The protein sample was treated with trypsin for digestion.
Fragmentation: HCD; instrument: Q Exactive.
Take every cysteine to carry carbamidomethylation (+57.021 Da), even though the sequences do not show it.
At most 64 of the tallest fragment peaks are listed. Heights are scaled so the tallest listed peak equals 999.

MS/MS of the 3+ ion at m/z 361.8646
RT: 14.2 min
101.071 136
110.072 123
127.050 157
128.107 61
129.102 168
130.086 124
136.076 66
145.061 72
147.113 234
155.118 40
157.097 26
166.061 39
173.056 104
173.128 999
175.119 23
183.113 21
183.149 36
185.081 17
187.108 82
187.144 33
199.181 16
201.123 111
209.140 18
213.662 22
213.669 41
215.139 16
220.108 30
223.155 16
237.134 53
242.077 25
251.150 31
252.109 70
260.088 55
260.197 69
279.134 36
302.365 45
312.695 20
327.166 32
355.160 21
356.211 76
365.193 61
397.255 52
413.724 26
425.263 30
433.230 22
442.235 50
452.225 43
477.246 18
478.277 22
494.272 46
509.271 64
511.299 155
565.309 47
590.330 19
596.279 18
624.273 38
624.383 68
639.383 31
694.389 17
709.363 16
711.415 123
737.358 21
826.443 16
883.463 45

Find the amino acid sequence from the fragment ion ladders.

The precursor at m/z 361.8646 with charge 3+ has a neutral mass of 1082.572 Da.

y series, C-terminal residue first, counted from water plus a proton (19.018):
y1 147.113: +128.095 = K
y2 260.197: +113.084 = L/I
y3 397.255: +137.058 = H
y4 511.299: +114.044 = N
y5 624.383: +113.084 = L/I
y6 711.415: +87.032 = S
y7 826.443: +115.028 = D
y8 883.463: +57.020 = G
Gap between the last y ion and the whole peptide (MH+): 200.12 = a gap that fits L/I + S, or T + V (order open)

Sequence with mass gaps: (200.12 Da)GDSLNHLK. Mass does not tell L from I, so L stands for either.

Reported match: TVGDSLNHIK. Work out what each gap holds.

200.12 Da is TV, whose residues add up to 200.116.
Its calculated mass is 1082.572 Da, and the precursor gives 1082.572.

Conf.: very high, 99%
Identified fragments: 110.07 (imm H), 129.10 (y1-H2O), 130.09 (y1-NH3), 145.06 (int. GD-CO), 147.11 (y1), 157.10 (int. VG), 173.06 (int. GD), 173.13 (a2), 183.11 (b2-H2O), 201.12 (b2), 223.16 (int. HI-CO), 242.08 (int. GDS-H2O), 251.15 (int. HI), 252.11 (int. NH), 260.09 (int. GDS), 260.20 (y2), 312.70 (y5++), 355.16 (b4-H2O), 356.21 (y6++), 365.19 (int. LNH), 397.26 (y3), 413.72 (y7++), 433.23 (y8-H2O++), 442.24 (y8++), 452.23 (int. SLNH), 478.28 (int. LNHI), 494.27 (y4-NH3), 511.30 (y4), 624.38 (y5), 694.39 (y6-NH3), 711.42 (y6), 826.44 (y7), 883.46 (y8)